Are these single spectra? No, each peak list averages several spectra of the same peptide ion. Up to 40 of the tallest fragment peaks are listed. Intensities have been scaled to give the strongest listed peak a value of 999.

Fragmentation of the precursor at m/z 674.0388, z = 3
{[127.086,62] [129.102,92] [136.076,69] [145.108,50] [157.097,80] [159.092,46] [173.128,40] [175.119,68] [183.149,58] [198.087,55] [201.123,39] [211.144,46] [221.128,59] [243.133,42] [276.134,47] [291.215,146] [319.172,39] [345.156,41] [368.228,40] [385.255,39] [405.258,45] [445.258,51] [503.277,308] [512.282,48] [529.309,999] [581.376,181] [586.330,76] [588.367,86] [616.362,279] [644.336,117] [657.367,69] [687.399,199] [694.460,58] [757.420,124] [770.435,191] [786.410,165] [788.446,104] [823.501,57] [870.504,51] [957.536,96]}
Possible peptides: {"[iTRAQ4plex]-LMNIATFQSLIDPLSGR": "99%"}
Modified residues: an iTRAQ 4-plex tag on the N-terminus | Monoisotopic mass: 2019.0945 Da | Backbone bonds with an ion: 11 of 16
Identified fragments:
145.108  whole tag
173.128  int. SL-28
175.119  y(1)
183.149  int. PL-28
201.123  int. SL
211.144  int. PL
276.134  int. FQ
319.172  y(3)
503.277  b(3)
512.282  y(5)-17
529.309  y(5)
588.367  a(4)
616.362  b(4)
644.336  y(6)
687.399  b(5)
757.420  y(7)
770.435  b(6)-18
788.446  b(6)
870.504  y(8)
957.536  y(9)

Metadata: Species of origin: Plasmodium falciparum. Precursor fragmentation: HCD.